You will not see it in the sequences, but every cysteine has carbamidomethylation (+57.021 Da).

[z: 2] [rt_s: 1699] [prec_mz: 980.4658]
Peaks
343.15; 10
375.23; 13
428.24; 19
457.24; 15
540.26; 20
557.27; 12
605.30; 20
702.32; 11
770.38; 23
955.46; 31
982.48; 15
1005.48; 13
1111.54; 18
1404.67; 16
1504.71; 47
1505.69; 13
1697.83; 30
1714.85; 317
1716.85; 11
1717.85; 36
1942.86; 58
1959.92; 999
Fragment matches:
ion	m/z
b3	343.15
y3	375.23
b5	557.27
y12++	702.32
y6	770.38
y8	955.46
b9	1005.48
y10	1111.54
y13	1504.71
y15-NH3	1697.83
y15	1714.85
prec	1959.92
Proposed sequence: NMPITYEGVNAEHETVR [0.99]
Modified residues: none | Calculated monoisotopic mass: 1958.9156 Da | Intensity explained: 87% | Protein: Aminomethyltransferase (gcvT, A0A1M7BDJ6) | Residues: 24-40 | Species: Flavobacterium johnsoniae | Neutral mass: 1958.917 Da | Termini: one end was not made by the enzyme

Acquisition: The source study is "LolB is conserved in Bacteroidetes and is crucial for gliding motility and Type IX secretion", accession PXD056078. The material is from Flavobacterium johnsoniae. Enzymatic digestion was performed using trypsin. Mass spectrometer used: timsTOF Pro.